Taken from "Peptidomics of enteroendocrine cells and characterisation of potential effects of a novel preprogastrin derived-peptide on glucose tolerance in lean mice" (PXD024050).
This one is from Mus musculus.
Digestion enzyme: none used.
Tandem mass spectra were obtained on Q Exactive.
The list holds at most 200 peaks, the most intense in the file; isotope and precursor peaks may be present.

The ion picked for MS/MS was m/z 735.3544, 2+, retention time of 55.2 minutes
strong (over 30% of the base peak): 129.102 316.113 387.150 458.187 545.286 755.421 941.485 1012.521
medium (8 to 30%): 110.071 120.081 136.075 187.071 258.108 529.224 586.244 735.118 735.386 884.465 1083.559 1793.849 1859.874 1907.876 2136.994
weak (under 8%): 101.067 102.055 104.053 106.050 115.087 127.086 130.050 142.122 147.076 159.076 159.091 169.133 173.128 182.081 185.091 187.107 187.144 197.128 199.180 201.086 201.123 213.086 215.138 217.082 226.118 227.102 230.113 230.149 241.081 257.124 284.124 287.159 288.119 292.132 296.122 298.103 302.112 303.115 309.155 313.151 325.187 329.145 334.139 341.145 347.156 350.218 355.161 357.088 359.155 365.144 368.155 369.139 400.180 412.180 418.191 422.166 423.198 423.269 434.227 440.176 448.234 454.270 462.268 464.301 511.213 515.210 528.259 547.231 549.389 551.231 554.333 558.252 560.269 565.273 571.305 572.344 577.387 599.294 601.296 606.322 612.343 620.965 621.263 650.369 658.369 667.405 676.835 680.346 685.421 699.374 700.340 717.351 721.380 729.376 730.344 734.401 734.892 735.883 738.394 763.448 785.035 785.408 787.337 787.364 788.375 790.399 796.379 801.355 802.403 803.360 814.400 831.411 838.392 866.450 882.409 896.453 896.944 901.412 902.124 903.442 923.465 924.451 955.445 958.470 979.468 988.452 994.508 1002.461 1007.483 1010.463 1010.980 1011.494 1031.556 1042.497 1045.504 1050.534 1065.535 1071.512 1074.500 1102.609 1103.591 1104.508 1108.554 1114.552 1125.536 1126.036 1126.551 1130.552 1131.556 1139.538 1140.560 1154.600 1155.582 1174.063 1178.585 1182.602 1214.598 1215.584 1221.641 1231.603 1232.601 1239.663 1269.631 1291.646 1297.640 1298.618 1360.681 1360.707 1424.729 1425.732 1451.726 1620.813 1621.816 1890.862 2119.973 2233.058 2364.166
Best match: [+42.0106]-SADAAAGEPLPRLC[+57.0215]
Confidence: 0.99
Competing matches: n/a
Modified residues: acetylation on the N-terminus and carbamidomethylation on C14
Elemental formula: C61H100N18O22S
Mass error: -2.6 ppm
Bonds covered: 12 of 13
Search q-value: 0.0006
Precursor neutral mass: 1468.694 Da
Annotated peaks:
y2 292.132
y3 448.234
y4 545.286
y5 658.369
y6 755.421
y7 884.465
y8 941.485
y9 1012.521
y10 1083.559
y11 1154.600
y12 1269.631
b1 130.050
b2 201.086
b3 316.113
b4 387.150
b5 458.187
b6 529.224
b7 586.244
b12 1178.585
y4-NH3 528.259
y6-NH3 738.394
y7-H2O 866.450
y7-NH3++ 434.227
y8-NH3 924.451
y9-H2O 994.508
b3-H2O 298.103
b4-H2O 369.139
b5-H2O 440.176
b6-H2O 511.213
a1 102.055
a3 288.119
a4 359.155
a7 558.252
internal AD-CO 159.076
internal AD 187.071
internal EP 227.102
internal ADA 258.108
internal GEP 284.124
internal ADAA 329.145
internal AGEP 355.161